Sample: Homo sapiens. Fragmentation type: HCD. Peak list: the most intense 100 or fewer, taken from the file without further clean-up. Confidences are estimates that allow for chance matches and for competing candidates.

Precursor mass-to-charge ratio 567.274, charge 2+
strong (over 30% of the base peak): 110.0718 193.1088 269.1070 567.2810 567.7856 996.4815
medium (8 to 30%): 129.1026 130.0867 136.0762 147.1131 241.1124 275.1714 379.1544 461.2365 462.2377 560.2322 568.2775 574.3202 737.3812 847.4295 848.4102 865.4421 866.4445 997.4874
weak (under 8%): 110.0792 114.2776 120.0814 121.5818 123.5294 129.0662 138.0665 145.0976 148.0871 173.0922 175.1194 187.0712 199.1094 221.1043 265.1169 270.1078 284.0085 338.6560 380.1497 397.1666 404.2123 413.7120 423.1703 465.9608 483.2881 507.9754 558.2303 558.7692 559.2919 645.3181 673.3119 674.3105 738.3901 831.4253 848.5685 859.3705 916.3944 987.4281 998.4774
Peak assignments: 147.11 y1 +K; 275.17 y3 +GA; 404.21 y4 +E; 461.24 y5 +G; 574.32 y6 +I; 737.38 y7 +Y; 865.44 y8 +Q; 996.48 y9 +M; 269.11 b2 +HM; 397.17 b3 +Q; 560.23 b4 +Y; 673.31 b5 +I; 859.37 b7 +GE; 916.39 b8 +G; 987.43 b9 +A; 129.10 y1-H2O; 130.09 y1-NH3; 847.43 y8-H2O; 848.41 y8-NH3; 379.15 b3-H2O; 241.11 a2; 645.32 a5; 558.77 parent-NH3^2; 129.07 int. GA; 187.07 int. GE; 423.17 int. MQY; 462.24 int. QYIG; 110.07 imm H; 136.08 imm Y; 270.11 b2 M+1; 674.31 b5 M+1; 738.39 y7 M+1; 866.44 y8 M+1; 997.49 y9 M+1
Peptide: HMQYIGEGAK
Match probability: 99%
Close rivals: nothing close
Formula: C49H76N14O15S
Calculated monoisotopic mass: 1132.5335 Da
Share of listed intensity explained: 63%
Organism: Homo sapiens
Precursor neutral mass: 1132.533 Da